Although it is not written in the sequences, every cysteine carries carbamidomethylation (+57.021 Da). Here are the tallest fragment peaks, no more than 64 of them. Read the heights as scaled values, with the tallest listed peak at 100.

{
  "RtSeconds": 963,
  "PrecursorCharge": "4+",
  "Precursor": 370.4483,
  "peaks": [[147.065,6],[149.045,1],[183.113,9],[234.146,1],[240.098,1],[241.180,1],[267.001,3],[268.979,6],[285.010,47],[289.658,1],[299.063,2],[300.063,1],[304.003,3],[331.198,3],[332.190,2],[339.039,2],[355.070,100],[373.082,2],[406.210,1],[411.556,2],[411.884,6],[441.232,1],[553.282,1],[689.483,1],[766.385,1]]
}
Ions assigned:
  234.146 y2 +SK
  331.198 y3 +P
  441.232 y7++
  332.190 y8+++ +I
  289.658 y5-H2O++
  553.282 y9-NH3++
Suggested sequence: EVQQIREQHPSK
Match probability: 90%
Modifications: none
Formula: C62H103N21O21
Theoretical neutral mass: 1477.7637 Da
Precursor error: +0.2 ppm
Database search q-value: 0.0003
From protein: Microtubule-associated protein 1 light chain 3 alpha (MAP1LC3A, Q2HJ23)
Species: Bos taurus
Observed mass: 1477.764 Da

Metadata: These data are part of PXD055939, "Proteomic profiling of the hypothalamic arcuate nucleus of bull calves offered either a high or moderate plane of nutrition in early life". The sample under study is from Bos taurus. Recorded for this sample: material: hypothalamic arcuate nucleus. Peptides were generated by digestion with trypsin. The mass spectrometer used was Q Exactive HF, with HCD as the fragmentation method.